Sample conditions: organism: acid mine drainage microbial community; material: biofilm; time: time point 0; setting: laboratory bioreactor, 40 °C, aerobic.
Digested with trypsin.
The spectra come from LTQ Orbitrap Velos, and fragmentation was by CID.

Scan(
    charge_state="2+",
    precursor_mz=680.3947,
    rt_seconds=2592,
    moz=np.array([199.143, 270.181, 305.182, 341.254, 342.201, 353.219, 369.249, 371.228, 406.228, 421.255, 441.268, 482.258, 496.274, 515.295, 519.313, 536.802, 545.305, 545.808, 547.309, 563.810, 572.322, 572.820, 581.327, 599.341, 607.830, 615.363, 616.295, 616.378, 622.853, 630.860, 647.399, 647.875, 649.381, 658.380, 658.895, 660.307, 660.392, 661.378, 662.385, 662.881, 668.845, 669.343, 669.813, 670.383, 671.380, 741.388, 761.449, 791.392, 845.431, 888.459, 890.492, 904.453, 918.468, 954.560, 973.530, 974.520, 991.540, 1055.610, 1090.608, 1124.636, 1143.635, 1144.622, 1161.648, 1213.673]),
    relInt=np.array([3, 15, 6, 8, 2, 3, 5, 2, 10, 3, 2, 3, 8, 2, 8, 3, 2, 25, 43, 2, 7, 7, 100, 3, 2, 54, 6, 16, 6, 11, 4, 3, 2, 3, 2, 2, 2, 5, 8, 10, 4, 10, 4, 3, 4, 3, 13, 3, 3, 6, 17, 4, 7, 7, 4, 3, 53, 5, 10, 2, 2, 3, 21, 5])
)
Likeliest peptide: VVAVTENKLTSAK - secure, 99%
PTMs: none
Elemental formula: C59H106N16O20
Explained intensity: 61%
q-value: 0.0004
Residues whose order the peaks leave open: N7-K8, S11-A12
What each peak is: 581.327 is y(11)++, 991.540 is y(9), 545.808 is y(10)++, 1161.648 is y(11), 890.492 is y(8), 270.181 is b(3), 761.449 is y(7), 630.860 is y(12)++, 406.228 is y(4), 1090.608 is y(10), 341.254 is a(4), 519.313 is y(5), 496.274 is y(9)++, 572.820 is y(11)-H2O++ M+1, 954.560 is b(9), 572.322 is y(11)-H2O++, 305.182 is y(3), 1213.673 is b(12), 1055.610 is b(10), 369.249 is b(4), 973.530 is y(9)-H2O, 974.520 is y(9)-NH3, 536.802 is y(10)-H2O++, 199.143 is b(2), 599.341 is b(6), 1144.622 is y(11)-NH3, 1143.635 is y(11)-H2O, 371.228 is int(VAVT), 1124.636 is b(11)-H2O